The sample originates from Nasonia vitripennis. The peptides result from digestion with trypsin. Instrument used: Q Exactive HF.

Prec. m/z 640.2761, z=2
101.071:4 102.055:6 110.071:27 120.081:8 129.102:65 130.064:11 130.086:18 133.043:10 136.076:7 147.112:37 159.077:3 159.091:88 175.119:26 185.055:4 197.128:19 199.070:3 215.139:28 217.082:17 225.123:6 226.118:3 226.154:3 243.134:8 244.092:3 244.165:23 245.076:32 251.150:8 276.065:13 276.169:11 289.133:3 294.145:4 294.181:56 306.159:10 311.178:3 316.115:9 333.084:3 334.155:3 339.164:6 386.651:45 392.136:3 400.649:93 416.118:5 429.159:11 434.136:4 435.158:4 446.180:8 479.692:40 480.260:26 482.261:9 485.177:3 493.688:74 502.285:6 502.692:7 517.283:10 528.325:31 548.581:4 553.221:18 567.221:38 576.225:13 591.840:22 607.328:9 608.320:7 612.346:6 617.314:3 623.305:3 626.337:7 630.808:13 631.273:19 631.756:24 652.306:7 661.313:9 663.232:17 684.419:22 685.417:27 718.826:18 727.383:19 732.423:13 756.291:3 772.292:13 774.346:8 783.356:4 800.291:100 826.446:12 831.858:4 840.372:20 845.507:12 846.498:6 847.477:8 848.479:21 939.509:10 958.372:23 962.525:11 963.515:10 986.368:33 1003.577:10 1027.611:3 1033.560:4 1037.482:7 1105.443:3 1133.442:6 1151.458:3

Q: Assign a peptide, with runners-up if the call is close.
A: RC[+57.0215]EC[+57.0215]GHWFK (99%)

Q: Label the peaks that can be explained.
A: 102.055: imm. E | 110.071: imm. H | 120.081: imm. F | 129.102: y1-H2O | 130.086: y1-NH3 | 133.043: imm. C(cam) | 147.112: y1 | 159.091: imm. W | 276.169: y2-H2O | 294.181: y2 | 306.159: int. WF-CO | 334.155: int. WF | 392.136: b6-NH3 2+ | 400.649: b6 2+ | 429.159: b3-NH3 | 446.180: b3 | 480.260: y3 | 485.177: b7-NH3 2+ | 493.688: b7 2+ | 553.221: y8-H2O 2+ | 567.221: b8 2+ | 617.314: y4 | 631.273: parent-H2O 2+ | 631.756: parent-NH3 2+ | 663.232: b5 | 772.292: a6 | 800.291: b6 | 958.372: a7 | 986.368: b7 | 1105.443: a8 | 1133.442: b8

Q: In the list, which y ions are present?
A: y1, y2, y3 and y4.

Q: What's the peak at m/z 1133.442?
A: That peak, m/z 1133.442, is b8: the first 8 residues (RCECGHWF), charge 1+.